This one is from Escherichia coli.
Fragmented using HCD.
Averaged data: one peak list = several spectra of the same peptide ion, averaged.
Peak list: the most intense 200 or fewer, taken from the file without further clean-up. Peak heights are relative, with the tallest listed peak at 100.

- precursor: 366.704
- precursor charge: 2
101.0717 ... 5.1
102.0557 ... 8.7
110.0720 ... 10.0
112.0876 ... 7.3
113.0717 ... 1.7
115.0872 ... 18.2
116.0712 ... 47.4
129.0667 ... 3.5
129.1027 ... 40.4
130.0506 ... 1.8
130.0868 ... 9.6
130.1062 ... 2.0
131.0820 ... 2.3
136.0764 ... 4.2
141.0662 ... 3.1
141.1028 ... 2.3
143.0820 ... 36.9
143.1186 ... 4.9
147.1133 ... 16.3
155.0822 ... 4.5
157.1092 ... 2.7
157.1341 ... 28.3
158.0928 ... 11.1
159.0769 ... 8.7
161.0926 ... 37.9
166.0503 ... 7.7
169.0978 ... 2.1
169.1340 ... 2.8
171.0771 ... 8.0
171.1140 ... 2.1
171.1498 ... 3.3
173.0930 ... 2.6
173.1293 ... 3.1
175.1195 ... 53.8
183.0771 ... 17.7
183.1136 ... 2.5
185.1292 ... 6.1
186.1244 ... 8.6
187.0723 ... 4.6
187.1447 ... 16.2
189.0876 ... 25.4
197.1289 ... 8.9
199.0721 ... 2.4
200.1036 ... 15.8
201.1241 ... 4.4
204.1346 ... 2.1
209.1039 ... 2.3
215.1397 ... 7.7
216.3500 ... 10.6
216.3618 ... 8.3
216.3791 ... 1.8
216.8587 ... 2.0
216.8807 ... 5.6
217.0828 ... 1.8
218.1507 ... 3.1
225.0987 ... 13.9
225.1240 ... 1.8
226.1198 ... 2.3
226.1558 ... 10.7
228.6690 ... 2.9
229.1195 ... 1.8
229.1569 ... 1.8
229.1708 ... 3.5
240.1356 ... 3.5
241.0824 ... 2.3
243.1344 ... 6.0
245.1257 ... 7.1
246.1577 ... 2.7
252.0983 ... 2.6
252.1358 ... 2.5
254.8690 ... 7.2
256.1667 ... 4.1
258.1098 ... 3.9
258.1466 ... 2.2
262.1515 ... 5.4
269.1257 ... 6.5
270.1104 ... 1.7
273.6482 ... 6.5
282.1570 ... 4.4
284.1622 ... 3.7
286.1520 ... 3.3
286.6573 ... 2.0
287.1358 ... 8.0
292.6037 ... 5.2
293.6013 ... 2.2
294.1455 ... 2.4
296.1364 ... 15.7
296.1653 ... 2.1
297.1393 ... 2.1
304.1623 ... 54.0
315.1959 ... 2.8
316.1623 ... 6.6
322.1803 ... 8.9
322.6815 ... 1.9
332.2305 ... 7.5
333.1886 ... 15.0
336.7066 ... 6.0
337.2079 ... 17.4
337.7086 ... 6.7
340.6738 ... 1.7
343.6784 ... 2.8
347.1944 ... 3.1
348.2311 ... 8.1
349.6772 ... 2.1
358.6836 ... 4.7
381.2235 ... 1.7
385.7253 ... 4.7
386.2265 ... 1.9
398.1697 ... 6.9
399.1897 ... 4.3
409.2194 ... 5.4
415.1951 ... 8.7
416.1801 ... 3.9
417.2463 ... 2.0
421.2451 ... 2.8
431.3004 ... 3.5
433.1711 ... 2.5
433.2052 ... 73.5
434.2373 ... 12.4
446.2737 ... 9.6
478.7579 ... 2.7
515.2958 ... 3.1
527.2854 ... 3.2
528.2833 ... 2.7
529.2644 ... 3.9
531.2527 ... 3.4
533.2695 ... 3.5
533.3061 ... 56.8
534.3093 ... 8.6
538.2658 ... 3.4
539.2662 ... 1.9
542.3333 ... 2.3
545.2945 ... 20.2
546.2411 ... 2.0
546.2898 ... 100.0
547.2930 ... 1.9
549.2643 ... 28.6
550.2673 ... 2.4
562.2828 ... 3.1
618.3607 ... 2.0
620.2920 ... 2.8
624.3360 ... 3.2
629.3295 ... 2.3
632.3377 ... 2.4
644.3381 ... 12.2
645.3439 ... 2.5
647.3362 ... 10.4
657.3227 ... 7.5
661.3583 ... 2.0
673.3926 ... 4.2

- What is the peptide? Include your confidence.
  AQSLASR [0.99]

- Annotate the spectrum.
  101.0717 = Q immonium, 112.0876 = R-NH3 immonium, 157.1092 = y1-H2O, 158.0928 = y1-NH3, 175.1195 = y1, 183.0771 = b2-NH3, 200.1036 = b2, 245.1257 = y2-NH3, 262.1515 = y2, 269.1257 = b3-H2O, 270.1104 = b3-NH3, 287.1358 = b3, 316.1623 = y3-NH3, 322.1803 = y6-H2O(2+), 322.6815 = y6-H2O(2+) M+1, 333.1886 = y3, 446.2737 = y4, 515.2958 = y5-H2O, 533.3061 = y5, 534.3093 = y5 M+1, 644.3381 = y6-NH3, 645.3439 = y6-NH3 M+1, 661.3583 = y6